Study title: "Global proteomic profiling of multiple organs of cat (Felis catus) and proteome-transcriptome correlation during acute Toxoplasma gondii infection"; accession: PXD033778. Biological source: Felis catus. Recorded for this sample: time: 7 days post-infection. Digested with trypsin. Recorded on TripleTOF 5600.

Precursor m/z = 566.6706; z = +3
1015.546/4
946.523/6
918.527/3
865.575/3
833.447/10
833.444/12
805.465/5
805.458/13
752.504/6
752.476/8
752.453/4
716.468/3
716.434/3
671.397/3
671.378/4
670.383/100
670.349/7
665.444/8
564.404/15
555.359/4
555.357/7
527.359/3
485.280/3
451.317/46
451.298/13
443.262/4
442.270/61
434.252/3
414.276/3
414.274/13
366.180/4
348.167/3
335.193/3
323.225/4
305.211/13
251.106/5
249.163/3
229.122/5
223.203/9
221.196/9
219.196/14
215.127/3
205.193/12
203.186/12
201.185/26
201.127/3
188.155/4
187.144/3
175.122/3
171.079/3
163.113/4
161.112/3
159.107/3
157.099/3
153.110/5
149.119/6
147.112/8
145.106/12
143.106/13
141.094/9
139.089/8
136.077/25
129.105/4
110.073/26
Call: (itraq8)-HLDYLSTLK(itraq8)
Estimated probability: 0.99
Mass error: -4.3 ppm; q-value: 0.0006; Measured neutral mass: 1696.990 Da; Residues whose order the peaks leave open: none
Matched peaks:
1015.546/4 <b6-H2O>
946.523/6 <b5>
918.527/3 <?>
865.575/3 <y5>
833.447/10 <b4>
833.444/12 <?>
805.465/5 <?>
805.458/13 <?>
752.504/6 <?>
752.476/8 <y4>
752.453/4 <?>
716.468/3 <?>
716.434/3 <?>
671.397/3 <?>
671.378/4 <?>
670.383/100 <b3>
670.349/7 <?>
665.444/8 <y3>
564.404/15 <y2>
555.359/4 <?>
555.357/7 <b2>
527.359/3 <a2>
485.280/3 <?>
451.317/46 <y1>
451.298/13 <?>
443.262/4 <?>
442.270/61 <b1>
434.252/3 <?>
414.276/3 <a1>
414.274/13 <?>
366.180/4 <?>
348.167/3 <?>
335.193/3 <?>
323.225/4 <?>
305.211/13 <intact tag>
251.106/5 <?>
249.163/3 <?>
229.122/5 <?>
223.203/9 <?>
221.196/9 <?>
219.196/14 <?>
215.127/3 <?>
205.193/12 <?>
203.186/12 <?>
201.185/26 <?>
201.127/3 <?>
188.155/4 <?>
187.144/3 <?>
175.122/3 <?>
171.079/3 <?>
163.113/4 <?>
161.112/3 <?>
159.107/3 <?>
157.099/3 <?>
153.110/5 <?>
149.119/6 <?>
147.112/8 <?>
145.106/12 <?>
143.106/13 <?>
141.094/9 <?>
139.089/8 <?>
136.077/25 <imm(Y)>
129.105/4 <?>
110.073/26 <imm(H)>